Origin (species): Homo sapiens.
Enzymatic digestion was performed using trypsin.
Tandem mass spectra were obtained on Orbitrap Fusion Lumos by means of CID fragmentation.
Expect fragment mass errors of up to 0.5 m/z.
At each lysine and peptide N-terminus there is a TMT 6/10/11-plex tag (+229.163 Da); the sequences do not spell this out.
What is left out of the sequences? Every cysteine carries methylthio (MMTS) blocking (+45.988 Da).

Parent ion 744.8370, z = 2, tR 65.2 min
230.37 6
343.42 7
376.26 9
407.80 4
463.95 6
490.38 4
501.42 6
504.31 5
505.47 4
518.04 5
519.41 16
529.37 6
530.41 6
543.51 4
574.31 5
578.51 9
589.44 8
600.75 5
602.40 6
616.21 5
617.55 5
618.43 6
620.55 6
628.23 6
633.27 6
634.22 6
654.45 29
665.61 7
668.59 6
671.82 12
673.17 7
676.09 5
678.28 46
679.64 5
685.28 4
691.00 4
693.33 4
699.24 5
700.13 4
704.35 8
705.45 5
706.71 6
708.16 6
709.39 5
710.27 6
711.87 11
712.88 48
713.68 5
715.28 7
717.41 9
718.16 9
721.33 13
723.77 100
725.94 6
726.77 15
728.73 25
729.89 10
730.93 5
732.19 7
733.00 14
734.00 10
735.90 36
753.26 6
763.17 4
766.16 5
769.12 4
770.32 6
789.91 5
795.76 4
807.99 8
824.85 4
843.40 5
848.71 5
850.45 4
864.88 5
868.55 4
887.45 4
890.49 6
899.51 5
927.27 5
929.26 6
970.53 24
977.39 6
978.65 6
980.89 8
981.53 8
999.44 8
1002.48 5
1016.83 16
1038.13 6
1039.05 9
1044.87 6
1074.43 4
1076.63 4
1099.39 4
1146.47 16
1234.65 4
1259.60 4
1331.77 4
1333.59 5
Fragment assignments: 519.41 [y4], 850.45 [y7], 999.44 [y8], 1146.47 [y9], 343.42 [b1], 490.38 [b2], 970.53 [b6], 501.42 [y4-H2O], 981.53 [y8-H2O], 735.90 [prec-H2O²⁺]
What it could be:
1. IFCSEDEQSR: 0.90
Elemental formula: C58[13C]4H98N15[15N]O22S2 | Monoisotopic mass: 1487.6588 Da | Matched intensity: 14% | Backbone bonds with an ion: 4 of 9 | Protein: Growth factor receptor-bound protein 7 (GRB7, Q14451) | Residues: 317-326 | Species: Homo sapiens | Observed mass: 1487.659 Da | Residues the ladder does not order: S4-D6, E7-R10